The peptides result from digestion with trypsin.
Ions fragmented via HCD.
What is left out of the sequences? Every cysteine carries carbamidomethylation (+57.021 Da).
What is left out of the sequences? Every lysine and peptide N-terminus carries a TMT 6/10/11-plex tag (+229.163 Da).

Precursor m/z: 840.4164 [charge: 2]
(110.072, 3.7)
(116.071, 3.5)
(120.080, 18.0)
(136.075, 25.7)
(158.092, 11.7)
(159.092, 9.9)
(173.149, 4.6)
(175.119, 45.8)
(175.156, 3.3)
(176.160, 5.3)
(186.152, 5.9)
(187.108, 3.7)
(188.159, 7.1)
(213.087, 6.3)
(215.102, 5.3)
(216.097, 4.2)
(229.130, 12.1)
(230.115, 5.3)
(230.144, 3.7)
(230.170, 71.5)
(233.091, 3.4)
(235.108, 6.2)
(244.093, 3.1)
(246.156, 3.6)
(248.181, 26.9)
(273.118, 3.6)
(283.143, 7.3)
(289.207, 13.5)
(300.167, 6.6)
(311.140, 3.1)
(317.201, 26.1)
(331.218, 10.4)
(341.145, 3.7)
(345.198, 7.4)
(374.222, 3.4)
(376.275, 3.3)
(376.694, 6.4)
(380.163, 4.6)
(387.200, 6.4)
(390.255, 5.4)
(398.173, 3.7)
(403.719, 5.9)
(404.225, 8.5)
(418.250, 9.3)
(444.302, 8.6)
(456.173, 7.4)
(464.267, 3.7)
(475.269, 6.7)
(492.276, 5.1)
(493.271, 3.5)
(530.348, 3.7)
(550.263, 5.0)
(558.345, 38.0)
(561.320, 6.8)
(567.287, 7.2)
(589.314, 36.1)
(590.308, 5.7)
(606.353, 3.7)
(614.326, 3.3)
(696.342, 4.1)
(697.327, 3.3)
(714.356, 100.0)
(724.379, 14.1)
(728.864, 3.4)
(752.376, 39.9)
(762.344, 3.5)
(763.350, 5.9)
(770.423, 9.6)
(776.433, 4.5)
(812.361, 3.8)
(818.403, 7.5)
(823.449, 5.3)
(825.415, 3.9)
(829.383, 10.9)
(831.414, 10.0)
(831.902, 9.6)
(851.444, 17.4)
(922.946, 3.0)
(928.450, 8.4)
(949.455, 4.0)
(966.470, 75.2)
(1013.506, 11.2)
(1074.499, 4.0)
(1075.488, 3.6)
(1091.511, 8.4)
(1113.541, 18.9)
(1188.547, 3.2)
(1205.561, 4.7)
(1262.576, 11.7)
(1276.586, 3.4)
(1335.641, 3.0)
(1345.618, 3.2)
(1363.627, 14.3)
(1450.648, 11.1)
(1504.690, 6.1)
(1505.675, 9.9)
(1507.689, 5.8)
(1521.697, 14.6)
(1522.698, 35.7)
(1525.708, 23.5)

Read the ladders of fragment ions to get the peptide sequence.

Given a precursor m/z of 840.4164 and a charge of 2+, the neutral mass equals 1678.818 Da.

y ladder as read from the C-terminus, with water plus a proton (19.018) as the base:
y1 175.119: +156.101 = R
y2 246.156: +71.037 = A
y4 404.225: +158.069 = a gap that may be A + S, or G + T (this step gives no order)
y5 567.287: +163.062 = Y
y6 714.356: +147.069 = F
y7 829.383: +115.027 = D
y8 928.450: +99.067 = V
y9 1091.511: +163.061 = Y
y10 1205.561: +114.050 = N
y11 1262.576: +57.015 = G
Remaining mass between the last y ion and MH+: 417.25 = a gap that may be S + T, after taking off the terminal +229.16 (this step gives no order)

b series, N-terminal end first, starting from the mass of a proton (1.007):
b1 317.201: +316.194 = S with the terminal +229.16
b2 418.250: +101.049 = T
b3 475.269: +57.019 = G
b4 589.314: +114.045 = N
b5 752.376: +163.062 = Y
b6 851.444: +99.068 = V
b7 966.470: +115.026 = D
b8 1113.541: +147.071 = F
b10 1363.627: +250.086 = a gap that may be S + Y (this step gives no order)
What remains between the final b ion and the whole peptide (MH+, less water)? 298.19 = unidentified residues

The complement of y 404.225 lies 87.02 from b 1363.627: S
The complement of y 246.156 lies 71.05 from b 1363.627: A

The peptide matched here is STGNYVDFYSAAR; its mass is calculated as 1678.815 Da.

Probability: 0.99
Assigned peaks: imm F 120.080; imm Y 136.075; y1-NH3 158.092; y1 175.119; internal VD-CO 187.108; internal VD 215.102; y2-NH3 229.130; internal SAA 230.115; tag ion 230.170; y2 246.156; internal TGN 273.118; internal FY-CO 283.143; a1 289.207; y3-NH3 300.167; internal FY 311.140; b1 317.201; internal FYS-H2O 380.163; y4-NH3 387.200; a2 390.255; internal FYS 398.173; y4 404.225; b2 418.250; b3 475.269; y5-NH3 550.263; a4 561.320; y5 567.287; b4 589.314; y6-H2O 696.342; y6-NH3 697.327; y6 714.356; a5 724.379; b5 752.376; y7-NH3 812.361; a6 823.449; y7 829.383; precursor-H2O++ 831.414; precursor-NH3++ 831.902; b6 851.444; y8 928.450; b7 966.470; y9 1091.511; b8 1113.541; y10 1205.561; y11 1262.576; a10 1335.641; b10-H2O 1345.618; b10 1363.627